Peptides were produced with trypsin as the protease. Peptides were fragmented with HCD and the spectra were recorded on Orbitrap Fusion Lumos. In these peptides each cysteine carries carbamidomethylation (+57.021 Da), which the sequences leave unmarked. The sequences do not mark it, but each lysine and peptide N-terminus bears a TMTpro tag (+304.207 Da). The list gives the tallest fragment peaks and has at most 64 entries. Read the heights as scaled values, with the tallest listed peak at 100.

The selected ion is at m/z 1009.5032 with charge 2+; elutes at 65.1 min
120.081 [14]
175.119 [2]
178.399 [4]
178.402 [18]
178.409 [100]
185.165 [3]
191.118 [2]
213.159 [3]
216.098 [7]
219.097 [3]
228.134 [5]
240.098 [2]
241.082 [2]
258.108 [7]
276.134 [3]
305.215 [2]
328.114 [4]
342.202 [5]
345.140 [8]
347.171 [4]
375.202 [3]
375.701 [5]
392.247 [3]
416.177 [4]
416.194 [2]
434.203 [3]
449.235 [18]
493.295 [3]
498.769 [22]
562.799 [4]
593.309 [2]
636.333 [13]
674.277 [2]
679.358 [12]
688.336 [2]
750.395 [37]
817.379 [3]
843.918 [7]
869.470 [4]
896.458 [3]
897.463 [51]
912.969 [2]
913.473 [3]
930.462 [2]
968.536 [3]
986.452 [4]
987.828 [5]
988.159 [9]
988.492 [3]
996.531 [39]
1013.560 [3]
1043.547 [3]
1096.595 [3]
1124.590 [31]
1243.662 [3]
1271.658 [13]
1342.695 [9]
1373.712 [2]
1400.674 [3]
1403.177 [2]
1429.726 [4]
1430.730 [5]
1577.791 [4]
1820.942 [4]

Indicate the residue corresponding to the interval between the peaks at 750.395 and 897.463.
The step is 147.068; phenylalanine (F) has residue mass 147.068 and matches it.

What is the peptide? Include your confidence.
STGEAFVQFASQEIAE
Probability: 99%

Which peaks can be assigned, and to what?
| m/z | ion |
|---|---|
| 897.463 | b6 |
| 996.531 | b7 |
| 750.395 | b5 |
| 1124.590 | b8 |
| 120.081 | immonium F |
| 1271.658 | b9 |
| 679.358 | b4 |
| 1342.695 | b10 |
| 345.140 | internal-SQE |
| 258.108 | internal-GEA |
| 1430.730 | b11+i |
| 869.470 | a6 |
| 1429.726 | b11 |
| 416.177 | internal-ASQE |
| 347.171 | internal-QFA |
| 1243.662 | a9 |
| 375.202 | internal-FVQ |
| 968.536 | a7 |
| 493.295 | b2 |
| 219.097 | y2 |
| 392.247 | b1 |
| 434.203 | internal-QFAS |
| 1096.595 | a8 |
| 240.098 | internal-GEA-H2O |
| 305.215 | tag ion |

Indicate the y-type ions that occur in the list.
y2.

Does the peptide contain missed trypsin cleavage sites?
No missed sites.

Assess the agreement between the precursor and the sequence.
Taking 1009.5055 as the calculated m/z, the error equals -2.3 ppm.